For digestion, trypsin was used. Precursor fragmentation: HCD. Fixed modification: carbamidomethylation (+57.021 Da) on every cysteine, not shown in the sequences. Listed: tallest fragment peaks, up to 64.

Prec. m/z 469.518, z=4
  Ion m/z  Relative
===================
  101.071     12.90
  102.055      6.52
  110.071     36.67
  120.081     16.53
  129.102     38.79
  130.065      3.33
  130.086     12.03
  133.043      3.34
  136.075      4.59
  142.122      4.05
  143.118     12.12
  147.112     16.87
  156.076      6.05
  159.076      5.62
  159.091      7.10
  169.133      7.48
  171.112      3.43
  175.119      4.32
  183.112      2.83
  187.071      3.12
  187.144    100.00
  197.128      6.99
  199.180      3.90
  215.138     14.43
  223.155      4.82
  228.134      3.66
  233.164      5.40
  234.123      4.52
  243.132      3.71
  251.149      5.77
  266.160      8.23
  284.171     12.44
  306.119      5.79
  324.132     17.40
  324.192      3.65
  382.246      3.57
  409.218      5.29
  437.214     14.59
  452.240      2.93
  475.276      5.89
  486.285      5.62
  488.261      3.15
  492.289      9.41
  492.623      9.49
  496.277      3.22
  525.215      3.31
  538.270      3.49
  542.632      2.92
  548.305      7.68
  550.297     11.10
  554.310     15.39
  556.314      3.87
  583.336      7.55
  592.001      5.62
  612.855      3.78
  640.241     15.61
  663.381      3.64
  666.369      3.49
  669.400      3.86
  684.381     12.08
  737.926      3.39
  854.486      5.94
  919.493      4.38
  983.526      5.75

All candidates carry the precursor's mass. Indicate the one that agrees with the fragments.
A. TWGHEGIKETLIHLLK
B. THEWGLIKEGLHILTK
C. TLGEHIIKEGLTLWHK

(C)

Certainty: 0.99
Ions assigned: y1 at 147.112 | y2 at 284.171 | y4 at 583.336 | y5 at 684.381 | y7 at 854.486 | y8 at 983.526 | y9++ at 556.314 | y10++ at 612.855 | y11++ at 669.400 | y12++ at 737.926 | y12+++ at 492.289 | y14+++ at 554.310 | y15+++ at 592.001 | b2 at 215.138 | y1-H2O at 129.102 | y1-NH3 at 130.086 | y2-H2O at 266.160 | y3-H2O at 452.240 | y5-H2O at 666.369 | b2-H2O at 197.128 | a2 at 187.144 | internal LG-CO at 143.118 | internal GE-CO at 159.076 | internal LG at 171.112 | internal GE at 187.071 | internal HI-CO at 223.155 | internal HI at 251.149 | internal LGEH at 437.214 | immonium E at 102.055 | immonium H at 110.071 | immonium W at 159.091 | y12+++ iso1 at 492.623